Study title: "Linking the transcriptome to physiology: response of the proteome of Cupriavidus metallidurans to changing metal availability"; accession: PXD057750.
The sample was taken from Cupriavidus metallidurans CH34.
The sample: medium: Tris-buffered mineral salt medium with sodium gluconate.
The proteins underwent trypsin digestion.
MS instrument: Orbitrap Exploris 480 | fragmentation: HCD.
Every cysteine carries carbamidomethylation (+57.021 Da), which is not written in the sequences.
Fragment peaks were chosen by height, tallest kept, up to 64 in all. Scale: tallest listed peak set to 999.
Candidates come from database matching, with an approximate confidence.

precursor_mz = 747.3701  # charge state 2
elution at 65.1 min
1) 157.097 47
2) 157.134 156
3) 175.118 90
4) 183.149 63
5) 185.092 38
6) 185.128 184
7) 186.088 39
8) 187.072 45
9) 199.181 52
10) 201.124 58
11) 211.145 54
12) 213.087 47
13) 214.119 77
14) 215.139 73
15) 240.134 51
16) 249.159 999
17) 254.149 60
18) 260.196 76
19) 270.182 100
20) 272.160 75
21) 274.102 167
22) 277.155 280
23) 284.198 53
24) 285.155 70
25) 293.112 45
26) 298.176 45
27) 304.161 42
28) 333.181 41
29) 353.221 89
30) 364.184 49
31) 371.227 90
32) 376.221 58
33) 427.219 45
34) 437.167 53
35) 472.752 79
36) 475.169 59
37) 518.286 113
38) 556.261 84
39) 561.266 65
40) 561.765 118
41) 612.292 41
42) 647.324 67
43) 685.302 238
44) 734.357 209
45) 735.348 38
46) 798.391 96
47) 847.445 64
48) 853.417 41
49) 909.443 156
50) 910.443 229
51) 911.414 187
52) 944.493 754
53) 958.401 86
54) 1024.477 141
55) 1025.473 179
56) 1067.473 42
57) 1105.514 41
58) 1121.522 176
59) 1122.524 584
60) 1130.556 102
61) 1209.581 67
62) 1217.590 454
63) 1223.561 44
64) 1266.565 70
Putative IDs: {"YLSGEPLSEEEIK": "confident, 99%"}
PTMs: none | Molecular formula: C66H104N14O25 | Precursor mass error: -2.7 ppm | Intensity explained: 52% | Bond coverage: 9 of 12 | From protein: Elongation factor G 2 (fusA2, Q1LAN7) | Neutral mass: 1492.726 Da | Stretches of unproven order: Y1-L2, G4-E5, I12-K13
Fragment annotation:
1) 157.097 47 unknown
2) 157.134 156 unknown
3) 175.118 90 unknown
4) 183.149 63 PL-CO internal
5) 185.092 38 unknown
6) 185.128 184 unknown
7) 186.088 39 unknown
8) 187.072 45 GE internal
9) 199.181 52 unknown
10) 201.124 58 LS internal
11) 211.145 54 PL internal
12) 213.087 47 unknown
13) 214.119 77 unknown
14) 215.139 73 unknown
15) 240.134 51 unknown
16) 249.159 999 a2
17) 254.149 60 unknown
18) 260.196 76 y2
19) 270.182 100 unknown
20) 272.160 75 unknown
21) 274.102 167 SGE internal
22) 277.155 280 b2
23) 284.198 53 unknown
24) 285.155 70 unknown
25) 293.112 45 unknown
26) 298.176 45 PLS internal
27) 304.161 42 unknown
28) 333.181 41 unknown
29) 353.221 89 unknown
30) 364.184 49 b3
31) 371.227 90 y3-H2O
32) 376.221 58 unknown
33) 427.219 45 EPLS internal
34) 437.167 53 unknown
35) 472.752 79 y8^2
36) 475.169 59 SEEE internal
37) 518.286 113 y4
38) 556.261 84 PLSEE internal
39) 561.266 65 unknown
40) 561.765 118 unknown
41) 612.292 41 unknown
42) 647.324 67 y5
43) 685.302 238 PLSEEE internal
44) 734.357 209 y6
45) 735.348 38 unknown
46) 798.391 96 unknown
47) 847.445 64 y7
48) 853.417 41 unknown
49) 909.443 156 unknown
50) 910.443 229 unknown
51) 911.414 187 unknown
52) 944.493 754 y8
53) 958.401 86 unknown
54) 1024.477 141 unknown
55) 1025.473 179 unknown
56) 1067.473 42 unknown
57) 1105.514 41 b10
58) 1121.522 176 unknown
59) 1122.524 584 unknown
60) 1130.556 102 y10
61) 1209.581 67 unknown
62) 1217.590 454 y11
63) 1223.561 44 unknown
64) 1266.565 70 unknown
Another precursor seems to contribute: ALVNAIYDQETQK (2+), giving 185.128 is b2; 284.198 is b3; 376.221 is y3; 911.414 is y7; 1209.581 is y10